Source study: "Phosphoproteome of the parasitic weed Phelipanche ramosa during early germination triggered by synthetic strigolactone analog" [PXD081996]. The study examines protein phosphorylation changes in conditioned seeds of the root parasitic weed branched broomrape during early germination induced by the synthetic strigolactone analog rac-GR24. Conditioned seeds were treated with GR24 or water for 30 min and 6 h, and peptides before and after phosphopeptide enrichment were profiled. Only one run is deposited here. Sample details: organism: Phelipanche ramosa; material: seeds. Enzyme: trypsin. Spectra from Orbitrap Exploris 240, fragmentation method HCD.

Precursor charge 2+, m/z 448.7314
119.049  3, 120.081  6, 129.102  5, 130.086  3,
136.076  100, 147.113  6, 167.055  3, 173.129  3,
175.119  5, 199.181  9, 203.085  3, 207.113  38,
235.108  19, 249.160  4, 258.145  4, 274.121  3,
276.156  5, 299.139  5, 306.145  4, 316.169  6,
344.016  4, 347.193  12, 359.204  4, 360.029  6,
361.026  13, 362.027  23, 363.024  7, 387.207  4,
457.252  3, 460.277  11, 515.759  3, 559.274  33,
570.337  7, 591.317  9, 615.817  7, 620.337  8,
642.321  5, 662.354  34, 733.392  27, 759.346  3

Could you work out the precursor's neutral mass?
With 1.00728 as the proton mass, (m/z − 1.00728) × 2 = 895.448 Da.

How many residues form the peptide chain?
Peptide length = 8 residues.

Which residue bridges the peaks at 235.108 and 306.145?
They sit 71.037 apart, and that matches alanine (A) (residue mass 71.037).

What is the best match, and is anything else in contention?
{"YAAMLAEK": "very strong, 99%"}

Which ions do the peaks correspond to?
m/z 129.102: y1-H2O
m/z 130.086: y1-NH3
m/z 136.076: immonium Y
m/z 147.113: y1
m/z 203.085: internal AM
m/z 207.113: a2
m/z 235.108: b2
m/z 258.145: y2-H2O
m/z 274.121: internal AAM
m/z 276.156: y2
m/z 306.145: b3
m/z 316.169: internal AML
m/z 347.193: y3
m/z 387.207: internal AAML
m/z 460.277: y4
m/z 591.317: y5
m/z 662.354: y6
m/z 733.392: y7

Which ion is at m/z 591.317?
For m/z 591.317, the assignment is y5: the last 5 residues (MLAEK), charge 1+.

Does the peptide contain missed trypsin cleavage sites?
None present.